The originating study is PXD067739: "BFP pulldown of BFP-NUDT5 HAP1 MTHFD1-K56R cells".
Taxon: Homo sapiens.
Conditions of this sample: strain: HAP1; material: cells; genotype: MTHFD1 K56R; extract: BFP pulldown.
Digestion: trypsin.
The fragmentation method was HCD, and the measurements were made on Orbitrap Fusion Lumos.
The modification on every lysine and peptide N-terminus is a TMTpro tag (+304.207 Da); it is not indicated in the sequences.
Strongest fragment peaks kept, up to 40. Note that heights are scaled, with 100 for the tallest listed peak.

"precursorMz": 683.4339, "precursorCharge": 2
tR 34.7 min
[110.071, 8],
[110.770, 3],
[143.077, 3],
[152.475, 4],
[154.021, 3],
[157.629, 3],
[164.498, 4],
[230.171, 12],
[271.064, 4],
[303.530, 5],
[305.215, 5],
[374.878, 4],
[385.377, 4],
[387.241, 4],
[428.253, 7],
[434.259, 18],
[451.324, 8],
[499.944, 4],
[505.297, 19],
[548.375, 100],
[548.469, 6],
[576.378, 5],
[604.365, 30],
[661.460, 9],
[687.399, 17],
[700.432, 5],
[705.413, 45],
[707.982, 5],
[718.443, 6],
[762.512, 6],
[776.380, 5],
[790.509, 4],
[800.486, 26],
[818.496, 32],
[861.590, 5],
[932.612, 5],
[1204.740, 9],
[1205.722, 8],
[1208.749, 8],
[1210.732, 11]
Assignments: 305.215 -> intact tag, 434.259 -> b1+, 451.324 -> y1+, 505.297 -> b2+, 548.375 -> y2+, 604.365 -> b3+, 661.460 -> y3+, 687.399 -> b4-H2O+, 705.413 -> b4+, 762.512 -> y4+, 800.486 -> b5-H2O+, 818.496 -> b5+, 932.612 -> y6+
Best match: EAVTIPK (near certain, 99%)
Molecular formula: C50[13C]14H110N10[15N]4O17
Theoretical neutral mass: 1364.8524 Da
Mass error: +0.6 ppm
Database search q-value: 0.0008
Protein match: Gasdermin-A (GSDMA, Q96QA5)
Position in protein: 193-199
Taxon: Homo sapiens